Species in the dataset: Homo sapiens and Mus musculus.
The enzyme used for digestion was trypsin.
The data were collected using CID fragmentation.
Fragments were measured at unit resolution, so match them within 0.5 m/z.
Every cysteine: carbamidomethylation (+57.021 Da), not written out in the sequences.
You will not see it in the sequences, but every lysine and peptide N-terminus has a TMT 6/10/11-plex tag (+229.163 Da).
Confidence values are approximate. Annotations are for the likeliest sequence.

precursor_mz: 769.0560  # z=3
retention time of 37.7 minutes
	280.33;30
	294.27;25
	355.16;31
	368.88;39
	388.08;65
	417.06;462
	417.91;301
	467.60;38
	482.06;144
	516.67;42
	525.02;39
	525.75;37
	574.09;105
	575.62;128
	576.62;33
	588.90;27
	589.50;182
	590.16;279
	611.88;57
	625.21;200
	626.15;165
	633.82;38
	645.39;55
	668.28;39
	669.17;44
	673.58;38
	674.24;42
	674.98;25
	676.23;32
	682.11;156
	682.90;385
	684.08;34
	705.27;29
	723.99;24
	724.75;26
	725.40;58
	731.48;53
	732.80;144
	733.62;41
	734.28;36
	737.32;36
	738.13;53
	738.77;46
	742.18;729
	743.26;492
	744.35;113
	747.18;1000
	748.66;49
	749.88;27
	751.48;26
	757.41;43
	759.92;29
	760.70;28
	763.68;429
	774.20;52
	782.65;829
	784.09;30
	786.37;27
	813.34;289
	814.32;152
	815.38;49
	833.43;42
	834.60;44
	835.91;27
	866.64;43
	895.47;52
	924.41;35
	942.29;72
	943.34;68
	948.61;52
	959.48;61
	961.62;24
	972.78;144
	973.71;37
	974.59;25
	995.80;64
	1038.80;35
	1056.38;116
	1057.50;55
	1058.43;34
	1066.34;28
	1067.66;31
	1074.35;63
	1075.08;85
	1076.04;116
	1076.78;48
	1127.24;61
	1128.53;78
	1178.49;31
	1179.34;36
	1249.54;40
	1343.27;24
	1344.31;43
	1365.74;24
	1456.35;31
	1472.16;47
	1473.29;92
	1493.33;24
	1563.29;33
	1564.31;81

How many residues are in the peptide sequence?
The peptide is 18 residues long.

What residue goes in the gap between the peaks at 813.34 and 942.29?
The gap amounts to 128.95; the matching residue is glutamate (E) at residue mass 129.04.

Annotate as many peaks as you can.
388.08 y4 | 574.09 y6 +GE | 742.18 y8 +PA | 813.34 y9 +A | 942.29 y10 +E | 1056.38 y11 +N | 833.43 b3 +KMD | 417.06 b3^2+ | 482.06 b4^2+ +E | 1178.49 b6 +SE | 590.16 b6^2+ | 1249.54 b7 +A | 625.21 b7^2+ | 682.11 b8^2+ +N | 747.18 b9^2+ +E | 782.65 b10^2+ +A | 959.48 b14^2+ | 814.32 y9 iso1 | 1057.50 y11 iso1

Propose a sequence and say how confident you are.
{"KMDESEANEAPAGEAAAR": 0.99}